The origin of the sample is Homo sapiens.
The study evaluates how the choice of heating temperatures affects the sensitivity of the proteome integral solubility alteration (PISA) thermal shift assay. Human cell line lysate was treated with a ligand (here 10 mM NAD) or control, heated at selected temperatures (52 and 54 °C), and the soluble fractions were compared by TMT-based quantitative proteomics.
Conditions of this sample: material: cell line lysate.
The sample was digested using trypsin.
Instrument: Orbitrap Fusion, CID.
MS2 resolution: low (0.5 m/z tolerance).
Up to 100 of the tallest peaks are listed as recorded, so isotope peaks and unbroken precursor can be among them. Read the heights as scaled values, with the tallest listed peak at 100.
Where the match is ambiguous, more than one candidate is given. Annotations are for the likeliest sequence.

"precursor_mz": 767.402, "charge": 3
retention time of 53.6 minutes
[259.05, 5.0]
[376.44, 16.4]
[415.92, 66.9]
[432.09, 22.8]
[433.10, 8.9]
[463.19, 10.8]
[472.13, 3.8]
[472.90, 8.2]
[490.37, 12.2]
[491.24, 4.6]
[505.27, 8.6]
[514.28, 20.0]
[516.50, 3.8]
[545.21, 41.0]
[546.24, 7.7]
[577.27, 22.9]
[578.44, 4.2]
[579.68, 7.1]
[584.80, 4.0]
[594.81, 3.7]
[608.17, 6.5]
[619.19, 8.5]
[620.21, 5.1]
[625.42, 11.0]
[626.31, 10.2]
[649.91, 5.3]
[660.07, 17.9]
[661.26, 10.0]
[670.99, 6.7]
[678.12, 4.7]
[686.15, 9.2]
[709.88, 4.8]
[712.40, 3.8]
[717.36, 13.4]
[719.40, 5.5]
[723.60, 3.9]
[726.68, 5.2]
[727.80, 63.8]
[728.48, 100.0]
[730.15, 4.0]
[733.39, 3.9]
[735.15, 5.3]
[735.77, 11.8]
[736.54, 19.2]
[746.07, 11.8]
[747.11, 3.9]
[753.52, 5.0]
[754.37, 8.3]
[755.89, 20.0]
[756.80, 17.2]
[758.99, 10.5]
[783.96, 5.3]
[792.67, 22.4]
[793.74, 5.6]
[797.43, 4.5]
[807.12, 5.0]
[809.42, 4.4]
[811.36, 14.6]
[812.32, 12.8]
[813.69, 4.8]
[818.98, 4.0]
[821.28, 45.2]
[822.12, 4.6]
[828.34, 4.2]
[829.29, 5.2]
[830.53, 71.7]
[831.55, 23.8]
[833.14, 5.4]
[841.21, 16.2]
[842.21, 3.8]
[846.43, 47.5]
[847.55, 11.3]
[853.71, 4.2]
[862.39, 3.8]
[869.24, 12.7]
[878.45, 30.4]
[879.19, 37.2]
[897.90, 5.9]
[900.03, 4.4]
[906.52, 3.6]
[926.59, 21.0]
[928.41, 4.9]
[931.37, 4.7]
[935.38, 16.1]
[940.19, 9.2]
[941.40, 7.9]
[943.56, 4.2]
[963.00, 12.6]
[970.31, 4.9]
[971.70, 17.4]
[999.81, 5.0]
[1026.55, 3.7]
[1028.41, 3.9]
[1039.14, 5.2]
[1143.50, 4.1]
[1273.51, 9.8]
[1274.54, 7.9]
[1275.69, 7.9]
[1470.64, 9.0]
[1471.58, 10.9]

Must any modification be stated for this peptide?
Yes, it has acetylation on the N-terminus and a TMT 6/10/11-plex tag on K19.

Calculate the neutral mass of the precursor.
Neutral mass: 2299.184 Da; formula: (m/z − 1.00728) × 3.

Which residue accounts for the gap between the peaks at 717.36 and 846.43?
The match is glutamate (E): gap 129.07, residue mass 129.04.

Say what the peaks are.
376.44: y1, 463.19: y2, 577.27: y3, 733.39: y5, 830.53: y6, 415.92: y6++, 727.80: y12++, 792.67: y13++, 821.28: y14++, 878.45: y15++, 935.38: y16++, 999.81: y17++, 432.09: b3, 545.21: b4, 660.07: b5, 717.36: b6, 846.43: b7, 1143.50: b10, 1470.64: b13, 735.77: b13++, 862.39: b16++, 963.00: b18++, 828.34: b7-H2O, 433.10: b3 isotope, 546.24: b4 isotope, 578.44: y3 isotope, 661.26: b5 isotope, 831.55: y6 isotope, 847.55: b7 isotope

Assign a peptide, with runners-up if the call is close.
#1 (ac)-MEELDGEPTVTLIPGVNSK(tmt) (confidence 0.99)

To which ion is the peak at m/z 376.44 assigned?
For m/z 376.44, the assignment is y1: the last residue (K), charge 1+.

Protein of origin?
Nuclear pore complex protein Nup85 (NUP85, Q9BW27), residues 1 to 19.

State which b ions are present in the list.
b3, b4, b5, b6, b7, b10, b13, b16 and b18.

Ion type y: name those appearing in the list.
y1, y2, y3, y5, y6, y12, y13, y14, y15, y16 and y17.